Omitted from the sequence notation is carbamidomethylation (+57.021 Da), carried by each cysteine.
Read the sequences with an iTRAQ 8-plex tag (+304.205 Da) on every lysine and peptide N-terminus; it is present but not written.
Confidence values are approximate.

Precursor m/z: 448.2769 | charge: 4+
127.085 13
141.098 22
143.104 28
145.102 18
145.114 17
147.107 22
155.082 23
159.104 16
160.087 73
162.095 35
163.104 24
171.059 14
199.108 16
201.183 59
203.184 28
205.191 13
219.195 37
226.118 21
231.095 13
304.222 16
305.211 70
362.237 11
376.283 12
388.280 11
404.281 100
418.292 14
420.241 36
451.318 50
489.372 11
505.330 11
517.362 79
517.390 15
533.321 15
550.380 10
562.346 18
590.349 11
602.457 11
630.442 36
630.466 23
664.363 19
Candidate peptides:
- VLLVPGPEKET, probability 90%
Mods: only the fixed ones | Precursor mass error: -1.4 ppm | Share of listed intensity explained: 31% | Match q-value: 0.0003 | Observed mass: 1789.078 Da
Labelled peaks: y2-H2O at 231.10, intact tag at 305.21, a1 at 376.28, b1 at 404.28, a2 at 489.37, b2 at 517.36, a3 at 602.46, b3 at 630.44

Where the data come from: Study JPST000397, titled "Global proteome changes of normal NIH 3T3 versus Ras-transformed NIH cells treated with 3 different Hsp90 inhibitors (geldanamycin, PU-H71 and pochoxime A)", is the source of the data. Sample from Mus musculus. Conditions of this sample: material: cultured fibroblast cells; time: 24 h treatment; medium: DMEM with 10% fetal bovine serum; mixed in run: normal NIH-3T3 and Ras-transformed NIH-3T3 cells treated with vehicle (DMSO), geldanamycin, PU-H71 or pochoxime A. Enzyme used for proteolysis: trypsin. What were the spectra measured on? TripleTOF 5600.